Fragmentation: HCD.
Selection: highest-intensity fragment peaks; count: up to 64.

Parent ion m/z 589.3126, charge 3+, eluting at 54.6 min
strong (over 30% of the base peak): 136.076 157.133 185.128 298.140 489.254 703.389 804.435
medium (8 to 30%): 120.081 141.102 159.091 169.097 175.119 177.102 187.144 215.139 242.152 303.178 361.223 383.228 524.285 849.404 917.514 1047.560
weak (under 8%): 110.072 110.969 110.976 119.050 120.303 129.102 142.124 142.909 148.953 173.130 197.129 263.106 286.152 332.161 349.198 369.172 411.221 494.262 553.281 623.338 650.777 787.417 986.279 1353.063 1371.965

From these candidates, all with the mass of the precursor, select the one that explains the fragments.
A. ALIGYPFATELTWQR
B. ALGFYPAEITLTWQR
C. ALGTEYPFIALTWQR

Answer: B

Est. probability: 99%
Fragment annotation:
175.12	y1
303.18	y2
489.25	y3
703.39	y5
804.44	y6
917.51	y7
185.13	b2
242.15	b3
849.40	b8
286.15	y2-NH3
787.42	y6-NH3
157.13	a2
141.10	PA-CO internal
169.10	PA internal
187.14	IT-CO internal
197.13	IT-H2O internal
215.14	IT internal
298.14	PAE internal
332.16	YPA internal
411.22	PAEI internal
120.08	immonium F
136.08	immonium Y
159.09	immonium W